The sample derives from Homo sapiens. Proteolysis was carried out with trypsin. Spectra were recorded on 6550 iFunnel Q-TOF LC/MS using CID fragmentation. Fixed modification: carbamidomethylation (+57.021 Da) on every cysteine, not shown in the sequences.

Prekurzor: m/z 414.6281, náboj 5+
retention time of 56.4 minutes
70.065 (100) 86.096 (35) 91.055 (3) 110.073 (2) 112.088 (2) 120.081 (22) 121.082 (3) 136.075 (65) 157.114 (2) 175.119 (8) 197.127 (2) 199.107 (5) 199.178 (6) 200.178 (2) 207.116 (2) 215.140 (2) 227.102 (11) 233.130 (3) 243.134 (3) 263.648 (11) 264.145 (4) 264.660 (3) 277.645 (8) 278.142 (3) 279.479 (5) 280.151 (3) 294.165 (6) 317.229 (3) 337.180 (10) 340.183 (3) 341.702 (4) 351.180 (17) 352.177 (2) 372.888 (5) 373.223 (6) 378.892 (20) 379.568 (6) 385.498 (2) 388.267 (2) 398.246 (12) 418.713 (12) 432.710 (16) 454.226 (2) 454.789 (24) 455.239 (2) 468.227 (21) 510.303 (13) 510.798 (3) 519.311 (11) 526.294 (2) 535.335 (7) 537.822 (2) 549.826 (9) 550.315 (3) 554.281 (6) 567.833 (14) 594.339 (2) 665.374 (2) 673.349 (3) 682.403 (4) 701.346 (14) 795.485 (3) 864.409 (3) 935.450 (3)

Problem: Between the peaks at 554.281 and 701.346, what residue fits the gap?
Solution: Gap of 147.065 observed, consistent with residue mass 147.068 for phenylalanine (F).

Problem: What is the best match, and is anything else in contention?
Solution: RHPYFYAPELLFFAK[Methyl]R 90%

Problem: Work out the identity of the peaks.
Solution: {"Imm-P": 70.065, "Imm-Y": 136.075, "Imm-L/I": 86.096, "y(7)^2": 454.789, "Imm-F": 120.081, "b(7)^2": 468.227, "y(9)^3": 378.892, "b(5)^2": 351.180, "b(6)^2": 432.710, "b(5)": 701.346, "y(9)^2": 567.833, "y(8)-18^2": 510.303, "y(6)^2": 398.246, "int PE": 227.102, "y(8)^2": 519.311, "y(1)": 175.119, "b(4)^2": 277.645, "y(4)": 535.335, "b(4)": 554.281, "b(2)": 294.165, "int PE-28": 199.107, "y(5)^2": 341.702, "y(5)": 682.403, "y(2)": 317.229, "b(6)": 864.409, "b(7)": 935.450, "y(8)-17^2": 510.798, "Imm-F 13C": 121.082, "int EL": 243.134, "y(6)": 795.485, "y(3)": 388.267, "int EL-28": 215.140, "y(10)-18^2": 594.339, "y(5)-17": 665.374, "Imm-R-17": 112.088, "Imm-H": 110.073}

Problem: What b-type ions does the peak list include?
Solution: b2, b4, b5, b6 and b7.

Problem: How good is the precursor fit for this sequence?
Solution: The error is -0.3 ppm, given a calculated m/z of 414.6282.

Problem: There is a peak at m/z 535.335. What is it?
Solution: Peak at m/z 535.335, assigned y(4): the last 4 residues (FAKR), charge 1+.